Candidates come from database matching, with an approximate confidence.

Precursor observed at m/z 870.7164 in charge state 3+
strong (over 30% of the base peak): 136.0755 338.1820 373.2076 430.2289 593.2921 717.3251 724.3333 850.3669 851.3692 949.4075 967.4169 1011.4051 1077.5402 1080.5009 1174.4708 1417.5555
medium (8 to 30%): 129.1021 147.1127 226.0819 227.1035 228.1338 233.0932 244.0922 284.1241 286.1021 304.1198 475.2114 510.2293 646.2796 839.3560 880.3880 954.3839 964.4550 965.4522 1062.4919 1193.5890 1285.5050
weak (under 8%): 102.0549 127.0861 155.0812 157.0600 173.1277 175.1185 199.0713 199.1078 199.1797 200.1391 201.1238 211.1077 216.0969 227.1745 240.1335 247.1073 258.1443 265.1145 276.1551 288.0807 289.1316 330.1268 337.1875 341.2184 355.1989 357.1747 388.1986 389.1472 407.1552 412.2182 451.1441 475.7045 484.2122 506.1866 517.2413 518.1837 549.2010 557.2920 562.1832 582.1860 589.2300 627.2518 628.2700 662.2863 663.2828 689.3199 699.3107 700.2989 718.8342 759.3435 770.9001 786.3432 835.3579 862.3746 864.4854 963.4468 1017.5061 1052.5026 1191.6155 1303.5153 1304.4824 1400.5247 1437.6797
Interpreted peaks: {"147.1127": "y1 +K", "276.1551": "y2 +E", "373.2076": "y3 +P", "430.2289": "y4 +G", "593.2921": "y5 +Y", "724.3333": "y6 +M", "839.3560": "y7 +D", "954.3839": "y8 +D", "1011.4051": "y9 +G", "1174.4708": "y10 +Y", "1303.5153": "y11 +E", "1417.5555": "y12 +N", "289.1316": "b2 +KC(+57.02)", "388.1986": "b3 +V", "517.2413": "b4 +E", "646.2796": "b5 +E", "717.3251": "b6 +A", "880.3880": "b7 +Y", "967.4169": "b8 +S", "484.2122": "b8++", "1080.5009": "b9 +L", "1193.5890": "b10 +L", "718.8342": "b12++ +NE", "129.1021": "y1-H2O", "258.1443": "y2-H2O", "355.1989": "y3-H2O", "412.2182": "y4-H2O", "1285.5050": "y11-H2O", "1400.5247": "y12-NH3", "628.2700": "b5-H2O", "699.3107": "b6-H2O", "700.2989": "b6-NH3", "862.3746": "b7-H2O", "949.4075": "b8-H2O", "475.2114": "b8-H2O++", "475.7045": "b8-NH3++", "1062.4919": "b9-H2O", "1052.5026": "a9", "127.0861": "internal GP-CO", "155.0812": "internal GP", "173.1277": "internal SL-CO", "199.1078": "internal PE-CO", "199.1797": "internal LL-CO", "200.1391": "internal LN-CO", "201.1238": "internal SL", "216.0969": "internal NE-CO", "226.0819": "internal NE-H2O", "227.1035": "internal PE", "227.1745": "internal LL", "228.1338": "internal LN", "244.0922": "internal NE", "284.1241": "internal GPE", "288.0807": "internal GDD", "330.1268": "internal EEA", "341.2184": "internal LLN", "357.1747": "internal LNE", "389.1472": "internal C(+57.02)VE", "407.1552": "internal NEY", "451.1441": "internal YGDD", "102.0549": "imm. E", "136.0755": "imm. Y"}
Interpretation: KC(+57.02)VEEAYSLLNEYGDDMYGPEK, very strong, 99%
Formula: C113H168N26O41S2; Monoisotopic mass: 2609.1302 Da; Precursor mass error: -1.1 ppm; Bond coverage: 20 of 21; Neutral mass: 2609.127 Da

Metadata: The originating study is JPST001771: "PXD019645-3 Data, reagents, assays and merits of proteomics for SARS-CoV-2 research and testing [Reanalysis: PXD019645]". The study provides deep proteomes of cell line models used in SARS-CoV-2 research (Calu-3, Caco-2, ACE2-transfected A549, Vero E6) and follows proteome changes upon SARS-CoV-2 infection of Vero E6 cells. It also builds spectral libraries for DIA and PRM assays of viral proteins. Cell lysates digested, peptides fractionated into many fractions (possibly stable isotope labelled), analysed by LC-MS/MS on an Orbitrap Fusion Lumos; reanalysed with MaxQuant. Sample details: material: cells. The peptides come from proteins digested with trypsin. The measurements were made on Orbitrap Fusion Lumos.